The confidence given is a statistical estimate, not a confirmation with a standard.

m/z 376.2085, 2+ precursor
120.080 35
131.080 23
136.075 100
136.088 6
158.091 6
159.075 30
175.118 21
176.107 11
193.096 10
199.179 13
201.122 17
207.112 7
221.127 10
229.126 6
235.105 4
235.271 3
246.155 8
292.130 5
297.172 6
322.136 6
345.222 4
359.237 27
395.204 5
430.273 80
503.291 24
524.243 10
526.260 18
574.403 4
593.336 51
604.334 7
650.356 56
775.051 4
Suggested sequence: TGYALAR
Probability: 0.99
Modified residues: none
Chemical formula: C33H54N10O10
Error: +0.0 ppm
Share of listed intensity explained: 70%
Precursor neutral mass: 750.402 Da
Residues whose order the peaks leave open: none
Labelled peaks:
Imm-Y 136.08
y(4) 430.27
y(6) 650.36
y(5) 593.34
b(2) 159.08
y(3) 359.24
a(2) 131.08
y(1) 175.12
y(2) 246.16
internal-YA-28 207.11
y(2)-17 229.13
y(1)-17 158.09
b(3) 322.14
y(5)^2 297.17
internal-YA 235.11

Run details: Digested with trypsin. Setup: Orbitrap Exploris 480, HCD.